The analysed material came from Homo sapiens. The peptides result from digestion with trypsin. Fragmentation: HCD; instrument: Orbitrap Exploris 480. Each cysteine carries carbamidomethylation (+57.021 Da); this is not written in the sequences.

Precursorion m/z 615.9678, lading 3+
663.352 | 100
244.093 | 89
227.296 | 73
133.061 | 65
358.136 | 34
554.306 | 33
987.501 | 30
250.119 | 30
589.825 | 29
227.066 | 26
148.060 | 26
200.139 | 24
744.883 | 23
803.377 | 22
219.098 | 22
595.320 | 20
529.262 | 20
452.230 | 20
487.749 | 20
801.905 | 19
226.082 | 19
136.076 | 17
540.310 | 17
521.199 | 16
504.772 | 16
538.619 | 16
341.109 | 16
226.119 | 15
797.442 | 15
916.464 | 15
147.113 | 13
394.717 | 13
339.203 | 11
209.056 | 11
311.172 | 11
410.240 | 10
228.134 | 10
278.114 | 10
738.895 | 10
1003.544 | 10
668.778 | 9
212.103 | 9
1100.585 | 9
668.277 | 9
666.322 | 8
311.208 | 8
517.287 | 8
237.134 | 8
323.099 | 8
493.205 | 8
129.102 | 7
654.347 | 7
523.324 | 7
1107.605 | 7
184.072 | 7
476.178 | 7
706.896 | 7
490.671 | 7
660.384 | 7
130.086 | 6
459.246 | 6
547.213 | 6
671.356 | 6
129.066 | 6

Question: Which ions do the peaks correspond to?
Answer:
- y1, 148.06
- y2, 219.10
- y5, 529.26
- y6, 666.32
- y7, 803.38
- y8, 916.46
- y9, 987.50
- y10, 1100.59
- y13^2, 663.35
- y14^2, 744.88
- y15^2, 801.91
- b2, 244.09
- b3, 358.14
- b4, 521.20
- y13-18^2, 654.35
- b2-18, 226.08
- b2-17, 227.07
- b3-17, 341.11
- a4, 493.21
- int. GA, 129.07
- int. PN, 212.10
- int. PGA, 226.12
- int. NY-28, 250.12
- int. NY, 278.11
- int. PNV, 311.17
- int. PGAI, 339.20
- int. PGAIA, 410.24
- int. AIHH, 459.25
- int. PGAIAI, 523.32
- imm(Y), 136.08

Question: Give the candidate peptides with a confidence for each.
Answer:
- DQNYPGAIAIHHPNVAE: confident, 99%

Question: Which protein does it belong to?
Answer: Protease 1 (P15636, Achromobacter lyticus), residues 343 to 359.

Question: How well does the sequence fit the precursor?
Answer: m/z (calc) = 615.9675; error = +0.5 ppm.